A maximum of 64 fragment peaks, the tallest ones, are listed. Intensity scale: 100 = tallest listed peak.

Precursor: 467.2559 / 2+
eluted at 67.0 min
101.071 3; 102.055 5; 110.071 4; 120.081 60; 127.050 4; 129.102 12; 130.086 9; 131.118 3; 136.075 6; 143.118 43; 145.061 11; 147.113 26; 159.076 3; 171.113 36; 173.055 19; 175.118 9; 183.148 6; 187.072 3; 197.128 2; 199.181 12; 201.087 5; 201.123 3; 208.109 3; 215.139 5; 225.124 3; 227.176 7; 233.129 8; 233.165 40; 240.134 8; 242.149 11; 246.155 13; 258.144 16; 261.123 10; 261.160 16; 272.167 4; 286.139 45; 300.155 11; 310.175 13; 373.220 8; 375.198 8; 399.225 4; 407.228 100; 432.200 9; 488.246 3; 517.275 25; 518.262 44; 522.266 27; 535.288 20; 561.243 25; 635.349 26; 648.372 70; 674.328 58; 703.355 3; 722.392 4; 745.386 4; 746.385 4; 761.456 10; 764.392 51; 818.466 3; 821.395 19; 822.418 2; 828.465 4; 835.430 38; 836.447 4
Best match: DGLIQPYK [near certain, 99%]
Modifications: none | Chemical formula: C43H68N10O13 | Monoisotopic mass: 932.4967 Da | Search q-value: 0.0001 | Residues the ladder does not order: D1-G2
Peaks accounted for:
mz,ion
101.071,Q immonium
129.102,y1-H2O
130.086,y1-NH3
136.075,Y immonium
145.061,a2
147.113,y1
173.055,b2
258.144,a3
286.139,b3
310.175,y2
399.225,b4
407.228,y3
517.275,y4-H2O
518.262,y4-NH3
535.288,y4
648.372,y5
761.456,y6
Likely also present: VAELFEAR (2+), giving b2 171.113, y1 175.118, y2 246.155, b3 300.155, y3 375.198, y4 522.266, y5 635.349, y6 764.392, y7 835.430

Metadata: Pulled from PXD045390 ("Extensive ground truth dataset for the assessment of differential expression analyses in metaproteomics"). Digestion was done with trypsin. The fragmentation method was HCD, and the measurements were made on Orbitrap Exploris 480.